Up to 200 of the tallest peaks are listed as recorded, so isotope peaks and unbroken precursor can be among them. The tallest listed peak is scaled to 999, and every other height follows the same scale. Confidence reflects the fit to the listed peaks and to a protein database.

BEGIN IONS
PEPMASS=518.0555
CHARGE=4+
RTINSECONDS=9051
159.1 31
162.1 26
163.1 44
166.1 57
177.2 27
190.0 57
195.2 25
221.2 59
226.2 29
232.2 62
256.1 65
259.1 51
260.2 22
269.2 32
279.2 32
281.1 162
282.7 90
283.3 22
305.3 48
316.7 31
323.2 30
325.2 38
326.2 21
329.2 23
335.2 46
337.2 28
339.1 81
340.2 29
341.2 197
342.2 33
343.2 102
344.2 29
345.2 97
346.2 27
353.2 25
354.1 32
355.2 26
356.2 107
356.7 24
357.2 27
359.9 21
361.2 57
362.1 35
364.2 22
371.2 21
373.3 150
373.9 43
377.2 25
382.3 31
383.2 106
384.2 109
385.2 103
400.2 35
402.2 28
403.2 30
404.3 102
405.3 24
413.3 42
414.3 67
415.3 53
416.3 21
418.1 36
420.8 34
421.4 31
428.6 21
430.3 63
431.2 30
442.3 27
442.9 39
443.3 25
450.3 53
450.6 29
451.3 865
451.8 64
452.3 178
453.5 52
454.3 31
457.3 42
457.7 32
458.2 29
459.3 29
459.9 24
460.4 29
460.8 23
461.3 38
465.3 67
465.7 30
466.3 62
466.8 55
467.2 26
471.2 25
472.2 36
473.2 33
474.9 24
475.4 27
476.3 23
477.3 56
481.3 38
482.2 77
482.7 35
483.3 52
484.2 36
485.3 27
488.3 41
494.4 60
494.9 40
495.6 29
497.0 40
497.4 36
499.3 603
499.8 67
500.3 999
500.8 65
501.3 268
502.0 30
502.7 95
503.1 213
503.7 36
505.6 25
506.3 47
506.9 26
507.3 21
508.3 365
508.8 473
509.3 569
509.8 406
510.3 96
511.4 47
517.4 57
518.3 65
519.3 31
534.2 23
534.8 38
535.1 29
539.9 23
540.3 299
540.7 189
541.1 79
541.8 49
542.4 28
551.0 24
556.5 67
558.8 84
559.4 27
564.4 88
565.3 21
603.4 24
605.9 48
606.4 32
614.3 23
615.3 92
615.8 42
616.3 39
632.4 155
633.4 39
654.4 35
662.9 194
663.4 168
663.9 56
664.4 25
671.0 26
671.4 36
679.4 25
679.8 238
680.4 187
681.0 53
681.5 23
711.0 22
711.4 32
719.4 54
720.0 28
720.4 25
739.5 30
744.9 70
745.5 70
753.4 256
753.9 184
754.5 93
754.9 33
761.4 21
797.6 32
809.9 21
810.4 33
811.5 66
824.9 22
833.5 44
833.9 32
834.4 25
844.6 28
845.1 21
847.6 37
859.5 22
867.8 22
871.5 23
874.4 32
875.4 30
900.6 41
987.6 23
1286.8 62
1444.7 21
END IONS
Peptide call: (itraq8)-VDLLNQEIEFLK(itraq8) 0.90
Elemental formula: C81[13C]14H157N21[15N]2O27
Calculated monoisotopic mass: 2068.2030 Da
Precursor mass error: -4.9 ppm
Backbone bonds with an ion: 10 of 11
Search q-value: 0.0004
Source protein: Keratin, type II cytoskeletal 2 epidermal (KRT2, P35908)
Protein positions: 303-314
Species: Homo sapiens
Residues whose order the peaks leave open: D2-L3
Peak labels:
y2(2+) 282.7
y3(2+) 356.2
b4(2+) 373.3
b1 404.3
b1 M+1 405.3
y1 451.3
b7(2+) 558.8
y2 564.4
y2 M+1 565.3
b8(2+) 615.3
b3 632.4
b3 M+1 633.4
y8(2+) 662.9
b9(2+) 679.8
b4 745.5
b10(2+) 753.4
b5 859.5
b6 987.6

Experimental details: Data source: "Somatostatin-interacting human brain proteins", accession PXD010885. The analysed material came from Homo sapiens. Sample details: material: brain frontal lobe extract; clinical group: non-dementia postmortem; extract: streptavidin affinity capture eluate with biotinylated somatostatin peptide baits; mixed baits: SST28, SST14, SST14Δ7–10 control. Protease for the digest: trypsin. Peptides were fragmented with CID and the spectra were recorded on Orbitrap Fusion ETD. Expect fragment mass errors of up to 0.5 m/z.